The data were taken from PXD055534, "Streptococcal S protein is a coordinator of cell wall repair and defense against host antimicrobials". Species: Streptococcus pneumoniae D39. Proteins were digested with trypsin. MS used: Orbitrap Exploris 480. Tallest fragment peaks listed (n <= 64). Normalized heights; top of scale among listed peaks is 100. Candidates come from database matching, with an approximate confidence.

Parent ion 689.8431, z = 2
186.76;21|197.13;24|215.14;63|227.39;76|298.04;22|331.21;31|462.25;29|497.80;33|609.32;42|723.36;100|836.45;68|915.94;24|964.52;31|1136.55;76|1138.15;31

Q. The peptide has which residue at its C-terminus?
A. Arginine (R)

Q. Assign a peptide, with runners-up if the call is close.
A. ELGDQINFMGVR
Match confidence: firm

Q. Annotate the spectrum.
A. 331.21 (y_3), 462.25 (y_4), 609.32 (y_5), 723.36 (y_6), 836.45 (y_7), 964.52 (y_8), 1136.55 (y_10), 215.14 (a_2)

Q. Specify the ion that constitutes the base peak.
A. The m/z 723.36 peak is y_6, meaning the last 6 residues (NFMGVR), charge 1+.